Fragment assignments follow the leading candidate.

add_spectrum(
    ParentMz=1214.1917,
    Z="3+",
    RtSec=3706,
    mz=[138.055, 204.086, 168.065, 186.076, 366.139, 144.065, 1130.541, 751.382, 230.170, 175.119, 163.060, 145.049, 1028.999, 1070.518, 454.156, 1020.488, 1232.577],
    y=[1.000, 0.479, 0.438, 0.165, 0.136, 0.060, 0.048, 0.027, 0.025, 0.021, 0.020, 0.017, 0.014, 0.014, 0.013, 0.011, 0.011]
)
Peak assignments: -
Potential peptides: not identified
Measured neutral mass: 3639.553 Da

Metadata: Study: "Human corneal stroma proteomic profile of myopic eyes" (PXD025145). The specimen is from Homo sapiens. Cross-sectional case-control study comparing the corneal stroma proteome of eyes with low versus high myopia, using lenticules removed during small incision lenticule extraction surgery. Nine eyes per group were pooled into three mixtures per group, labelled with TMT and analysed together in one multiplex split into fractions; key proteins were validated by PRM. Sample details: run type: fraction series; material: corneal stroma tissue (surgical lenticule); clinical group: myopia; tmt channels: low myopia (3 pools) and high myopia (3 pools); fraction: fraction 5. The protease here was trypsin. The peptide ions were fragmented by HCD; the mass spectrometer was Q Exactive.